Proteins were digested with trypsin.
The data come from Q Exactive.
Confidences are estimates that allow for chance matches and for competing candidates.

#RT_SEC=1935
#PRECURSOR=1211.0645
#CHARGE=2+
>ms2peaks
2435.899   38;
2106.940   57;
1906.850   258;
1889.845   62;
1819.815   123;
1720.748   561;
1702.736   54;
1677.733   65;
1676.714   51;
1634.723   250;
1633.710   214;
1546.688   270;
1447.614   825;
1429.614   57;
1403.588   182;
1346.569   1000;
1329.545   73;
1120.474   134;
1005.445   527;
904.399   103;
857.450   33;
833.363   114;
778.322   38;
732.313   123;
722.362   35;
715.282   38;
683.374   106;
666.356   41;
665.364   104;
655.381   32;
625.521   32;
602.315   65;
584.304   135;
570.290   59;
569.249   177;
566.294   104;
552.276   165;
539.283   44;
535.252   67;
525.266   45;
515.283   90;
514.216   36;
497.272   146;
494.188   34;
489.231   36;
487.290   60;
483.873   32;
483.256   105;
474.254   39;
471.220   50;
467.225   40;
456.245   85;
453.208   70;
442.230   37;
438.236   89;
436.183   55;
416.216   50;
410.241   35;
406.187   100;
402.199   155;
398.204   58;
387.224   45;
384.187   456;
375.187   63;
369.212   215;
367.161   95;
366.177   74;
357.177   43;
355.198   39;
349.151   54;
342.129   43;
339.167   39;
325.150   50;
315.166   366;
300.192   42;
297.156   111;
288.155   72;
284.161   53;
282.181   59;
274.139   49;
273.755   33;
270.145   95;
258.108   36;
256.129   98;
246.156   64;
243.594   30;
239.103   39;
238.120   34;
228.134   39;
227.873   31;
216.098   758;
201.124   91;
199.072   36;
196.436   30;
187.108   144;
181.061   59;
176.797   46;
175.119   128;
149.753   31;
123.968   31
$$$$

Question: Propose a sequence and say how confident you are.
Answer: SQVSLSVSSVTPEDTATYYC(cam)AR
Certainty: 99%
Alternative assignments: nothing close

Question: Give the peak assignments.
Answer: y1 175.119 | internal-VS 187.108 | b2-17 199.072 | internal-SL 201.124 | b2 216.098 | internal-QV 228.134 | y2 246.156 | internal-SVS-18 256.129 | internal-SLS-18 270.145 | internal-SVS 274.139 | internal-VSL-18 282.181 | internal-SLS 288.155 | b3-18 297.156 | internal-VSL 300.192 | b3 315.166 | internal-PED 342.129 | internal-SSVT 375.187 | b4-18 384.187 | internal-VSLS 387.224 | b4 402.199 | y3 406.187 | a5 487.290 | b5-18 497.272 | internal-PEDTA 514.216 | b5 515.283 | y4 569.249 | b6-18 584.304 | b6 602.315 | b7-18 683.374 | y5-17 715.282 | y5 732.313 | y6 833.363 | y7 904.399 | y8 1005.445 | y9 1120.474 | y11-17 1329.545 | y11 1346.569 | y12-18 1429.614 | y12 1447.614 | y13 1546.688 | y14 1633.710 | y14+i 1634.723 | y15-18 1702.736 | y15 1720.748 | y16 1819.815 | y17 1906.850

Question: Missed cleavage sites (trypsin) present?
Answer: No site was missed.

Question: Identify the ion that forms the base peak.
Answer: m/z 1346.569: y11, the last 11 residues (PEDTATYYCAR), charge 1+.